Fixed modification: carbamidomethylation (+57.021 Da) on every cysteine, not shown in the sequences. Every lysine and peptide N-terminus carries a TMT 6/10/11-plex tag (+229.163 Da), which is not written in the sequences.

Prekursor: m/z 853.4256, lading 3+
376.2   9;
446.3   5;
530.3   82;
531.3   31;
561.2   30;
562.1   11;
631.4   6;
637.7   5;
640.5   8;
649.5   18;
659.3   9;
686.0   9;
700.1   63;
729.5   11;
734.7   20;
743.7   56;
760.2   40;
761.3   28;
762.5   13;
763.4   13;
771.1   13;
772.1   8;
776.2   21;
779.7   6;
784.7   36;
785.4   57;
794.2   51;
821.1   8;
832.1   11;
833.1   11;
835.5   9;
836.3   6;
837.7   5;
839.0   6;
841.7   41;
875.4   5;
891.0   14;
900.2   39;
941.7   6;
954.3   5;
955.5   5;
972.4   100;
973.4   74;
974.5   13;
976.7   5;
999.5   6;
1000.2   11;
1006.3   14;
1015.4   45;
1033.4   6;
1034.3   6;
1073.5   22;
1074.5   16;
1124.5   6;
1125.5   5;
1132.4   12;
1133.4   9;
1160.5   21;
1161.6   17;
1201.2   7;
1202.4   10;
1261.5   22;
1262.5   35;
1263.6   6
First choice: SEDSIAGSGVEHSTPDTEPGK (prob. 99%)
Modifications: only the fixed ones | Molecular formula: C101[13C]8H174N26[15N]2O42 | Theoretical neutral mass: 2557.2549 Da | Mass error: +0.0 ppm | Explained intensity: 65% | Bonds covered: 15 of 20 | Source protein: A-kinase anchor protein 12 (AKAP12, Q02952) | Organism: Homo sapiens
Annotation: 376.2 y1, 530.3 y3, 659.3 y4, 760.2 y5, 875.4 y6, 972.4 y7, 1073.5 y8, 1160.5 y9, 649.5 y10^2, 835.5 y14^2, 637.7 y17^3, 999.5 y18^2, 446.3 b2, 561.2 b3, 1033.4 b9, 1132.4 b10, 1261.5 b11, 631.4 b11^2, 700.1 b12^2, 743.7 b13^2, 794.2 b14^2, 900.2 b16^2, 954.3 y7-H2O, 891.0 b16-H2O^2 or y16-NH3^2, 1015.4 b18^2 or b9-H2O, 531.3 y3 13C, 562.1 b3 13C, 973.4 y7 13C, 1074.5 y8 13C, 1133.4 b10 13C, 1161.6 y9 13C

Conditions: Material from Homo sapiens was analysed. The sample: material: cells (streptavidin-enriched proximity-labeled proteins); genotype: doxycycline-inducible AT1R-APEX overexpression; extract: biotin-streptavidin enrichment; method: TMT multiplexed labeling, Orbitrap. Digestion was done with trypsin. Note that fragmentation was by CID. MS2 resolution: low (0.5 m/z tolerance).